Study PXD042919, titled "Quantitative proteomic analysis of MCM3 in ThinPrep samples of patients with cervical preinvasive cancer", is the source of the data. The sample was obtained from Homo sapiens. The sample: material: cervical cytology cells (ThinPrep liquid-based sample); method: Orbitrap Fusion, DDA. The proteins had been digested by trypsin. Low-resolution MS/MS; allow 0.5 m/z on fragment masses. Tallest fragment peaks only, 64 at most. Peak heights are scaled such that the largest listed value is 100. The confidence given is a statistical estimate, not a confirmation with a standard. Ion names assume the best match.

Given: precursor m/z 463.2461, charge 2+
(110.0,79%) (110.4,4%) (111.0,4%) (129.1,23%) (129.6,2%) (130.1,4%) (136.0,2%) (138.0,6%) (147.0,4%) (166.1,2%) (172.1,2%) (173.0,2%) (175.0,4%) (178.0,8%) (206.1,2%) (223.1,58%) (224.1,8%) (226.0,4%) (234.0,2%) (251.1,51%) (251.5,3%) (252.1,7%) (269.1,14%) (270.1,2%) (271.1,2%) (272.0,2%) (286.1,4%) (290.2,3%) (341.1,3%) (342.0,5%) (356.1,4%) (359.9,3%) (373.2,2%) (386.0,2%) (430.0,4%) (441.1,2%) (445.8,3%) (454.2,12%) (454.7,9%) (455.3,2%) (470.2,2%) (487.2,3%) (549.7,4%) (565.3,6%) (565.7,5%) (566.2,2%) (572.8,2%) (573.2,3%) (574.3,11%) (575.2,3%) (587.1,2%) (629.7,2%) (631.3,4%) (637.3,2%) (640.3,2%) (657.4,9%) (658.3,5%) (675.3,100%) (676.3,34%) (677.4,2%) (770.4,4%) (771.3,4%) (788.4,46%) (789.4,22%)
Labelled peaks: {"a2": 223.1, "b2": 251.1, "y2-NH3": 269.1, "y2": 286.1, "y3": 373.2, "precursor-H2O^2": 454.2, "y4-NH3": 470.2, "y4": 487.2, "y5": 574.3, "y5 isotope": 575.2, "b6": 640.3, "y6-H2O": 657.4, "y6": 675.3, "y6 isotope": 676.3, "y7-H2O": 770.4, "y7": 788.4, "y7 isotope": 789.4}
Putative peptide: HLTSNSPR[Methyl]
Assignment confidence: 85%
Modifications: methylation on R8
Theoretical neutral mass: 924.4777 Da
Explained intensity: 59%
Protein: Junction plakoglobin (JUP, P14923)
Taxon: Homo sapiens
Precursor neutral mass: 924.478 Da